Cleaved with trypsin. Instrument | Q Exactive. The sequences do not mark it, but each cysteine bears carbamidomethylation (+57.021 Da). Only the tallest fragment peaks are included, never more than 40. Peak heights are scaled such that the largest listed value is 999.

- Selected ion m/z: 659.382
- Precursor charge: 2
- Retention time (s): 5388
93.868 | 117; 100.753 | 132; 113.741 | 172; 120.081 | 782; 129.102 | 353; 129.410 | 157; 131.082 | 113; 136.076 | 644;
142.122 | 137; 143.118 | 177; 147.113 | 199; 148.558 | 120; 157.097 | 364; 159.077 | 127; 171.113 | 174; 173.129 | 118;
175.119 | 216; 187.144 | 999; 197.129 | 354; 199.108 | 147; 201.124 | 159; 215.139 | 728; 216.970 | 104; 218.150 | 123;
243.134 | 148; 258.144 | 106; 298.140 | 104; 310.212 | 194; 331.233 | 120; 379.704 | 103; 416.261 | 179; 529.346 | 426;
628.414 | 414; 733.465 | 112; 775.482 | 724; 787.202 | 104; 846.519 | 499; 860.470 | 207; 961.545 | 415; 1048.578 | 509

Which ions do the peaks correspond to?
  120.081 immonium F
  129.102 a2
  143.118 int. GL-28
  157.097 b2
  171.113 int. GL
  173.129 int. LS-28
  175.119 y1
  201.124 int. LS
  258.144 int. GLS
  416.261 y3
  529.346 y4
  628.414 y5
  775.482 y6
  846.519 y7
  961.545 y8
  1048.578 y9

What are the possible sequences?
1. VGLSDAFVILQR (almost certain)

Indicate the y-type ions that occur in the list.
y1, y3, y4, y5, y6, y7, y8 and y9.

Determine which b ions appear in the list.
b2.